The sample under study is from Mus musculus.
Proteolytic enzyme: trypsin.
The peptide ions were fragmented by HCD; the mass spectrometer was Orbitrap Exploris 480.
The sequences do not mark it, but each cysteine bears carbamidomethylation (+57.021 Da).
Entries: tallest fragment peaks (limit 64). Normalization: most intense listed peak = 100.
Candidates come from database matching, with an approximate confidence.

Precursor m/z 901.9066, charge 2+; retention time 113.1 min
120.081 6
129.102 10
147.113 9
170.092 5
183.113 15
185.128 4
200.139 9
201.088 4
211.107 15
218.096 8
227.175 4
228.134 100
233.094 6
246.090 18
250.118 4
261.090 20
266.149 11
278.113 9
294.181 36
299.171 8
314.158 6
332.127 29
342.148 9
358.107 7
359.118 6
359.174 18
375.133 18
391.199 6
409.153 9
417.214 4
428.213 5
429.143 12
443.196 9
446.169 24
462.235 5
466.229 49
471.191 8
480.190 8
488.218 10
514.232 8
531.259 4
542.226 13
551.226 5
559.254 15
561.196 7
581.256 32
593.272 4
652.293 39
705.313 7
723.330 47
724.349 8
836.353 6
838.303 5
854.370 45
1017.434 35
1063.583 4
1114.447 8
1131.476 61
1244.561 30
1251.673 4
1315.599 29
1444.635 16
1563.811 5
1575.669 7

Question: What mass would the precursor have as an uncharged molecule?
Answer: By the relation M = (m/z − 1.00728) × 2, M is 1801.799 Da.

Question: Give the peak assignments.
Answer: 147.113 is y1 +K, 294.181 is y2 +F, 466.229 is y4 +GD, 581.256 is y5 +D, 652.293 is y6 +A, 723.330 is y7 +A, 854.370 is y8 +M, 1017.434 is y9 +Y, 1131.476 is y10 +N, 1244.561 is y11 +I, 1315.599 is y12 +A, 1444.635 is y13 +E, 1575.669 is y14 +M, 228.134 is b2 +LN, 359.174 is b3 +M, 488.218 is b4 +E, 559.254 is b5 +A, 129.102 is y1-H2O, 391.199 is y3-H2O, 705.313 is y7-H2O, 836.353 is y8-H2O, 1114.447 is y10-NH3, 211.107 is b2-NH3, 342.148 is b3-NH3, 471.191 is b4-NH3, 542.226 is b5-NH3, 200.139 is a2, 531.259 is a5, 185.128 is internal-AI, 201.088 is internal-EA, 218.096 is internal-NM-CO, 233.094 is internal-ME-CO, 246.090 is internal-NM, 250.118 is internal-NY-CO, 261.090 is internal-ME, 278.113 is internal-NY, 299.171 is internal-AIN, 332.127 is internal-MEA, 359.118 is internal-ADGD, 375.133 is internal-NME, 409.153 is internal-NYM, 428.213 is internal-EAIN, 446.169 is internal-NMEA, 462.235 is internal-AINY, 480.190 is internal-NYMA, 120.081 is immonium F

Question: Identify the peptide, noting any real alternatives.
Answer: LNMEAINYMAADGDFK
Estimated confidence: high
Other contenders: nothing close

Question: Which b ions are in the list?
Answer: b2, b3, b4 and b5.

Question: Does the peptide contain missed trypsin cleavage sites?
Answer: The peptide contains none.

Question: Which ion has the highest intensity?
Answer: m/z: 228.134 | Ion: b2 | Description: the first 2 residues (LN), charge 1+

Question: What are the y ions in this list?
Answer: y1, y2, y4, y5, y6, y7, y8, y9, y10, y11, y12, y13 and y14.